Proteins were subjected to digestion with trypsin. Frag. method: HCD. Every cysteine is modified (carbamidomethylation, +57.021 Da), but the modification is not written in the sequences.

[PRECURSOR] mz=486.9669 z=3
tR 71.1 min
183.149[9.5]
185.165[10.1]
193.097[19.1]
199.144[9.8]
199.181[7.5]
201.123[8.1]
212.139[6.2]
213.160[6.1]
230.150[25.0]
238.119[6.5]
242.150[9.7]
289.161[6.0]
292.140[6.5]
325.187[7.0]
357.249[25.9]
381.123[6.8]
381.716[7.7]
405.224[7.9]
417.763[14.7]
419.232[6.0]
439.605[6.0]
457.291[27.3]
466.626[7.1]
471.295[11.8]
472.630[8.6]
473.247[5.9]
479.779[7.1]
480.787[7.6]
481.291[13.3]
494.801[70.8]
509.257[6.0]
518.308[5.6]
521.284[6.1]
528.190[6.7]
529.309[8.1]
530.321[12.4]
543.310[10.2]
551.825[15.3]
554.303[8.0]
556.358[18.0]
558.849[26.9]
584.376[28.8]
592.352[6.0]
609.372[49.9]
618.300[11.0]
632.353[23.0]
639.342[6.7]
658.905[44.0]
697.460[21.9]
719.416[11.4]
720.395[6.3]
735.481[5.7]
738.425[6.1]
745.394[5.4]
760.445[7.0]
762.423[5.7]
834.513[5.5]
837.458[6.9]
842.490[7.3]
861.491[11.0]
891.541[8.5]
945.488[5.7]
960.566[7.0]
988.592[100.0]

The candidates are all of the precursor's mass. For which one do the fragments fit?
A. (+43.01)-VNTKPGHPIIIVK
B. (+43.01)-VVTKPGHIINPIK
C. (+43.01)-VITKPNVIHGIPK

B - (+43.01)-VVTKPGHIINPIK. Matched fragment ions of the b and y series: 1 for A, 16 for B and 3 for C.

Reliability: 99%
Peak assignments: 988.59 is b9, 494.80 is b9 2+, 609.37 is y11 2+, 658.91 is y12 2+, 584.38 is y5, 558.85 is y10 2+, 357.25 is y3, 230.15 is TK internal, 632.35 is PGHIIN internal, 697.46 is y6, 551.83 is b10 2+, 417.76 is y7 2+, 481.29 is p-NH3 3+, 471.30 is b4, 543.31 is b10-NH3 2+, 242.15 is b2, 891.54 is y8, 201.12 is VT internal, 405.22 is PGHI internal, 381.72 is b7 2+, 325.19 is b3-H2O, 292.14 is PGH internal, 212.14 is TK-H2O internal, 439.61 is y12 3+, 762.42 is b7, 518.31 is PGHII internal, 834.51 is y7, 745.39 is b7-NH3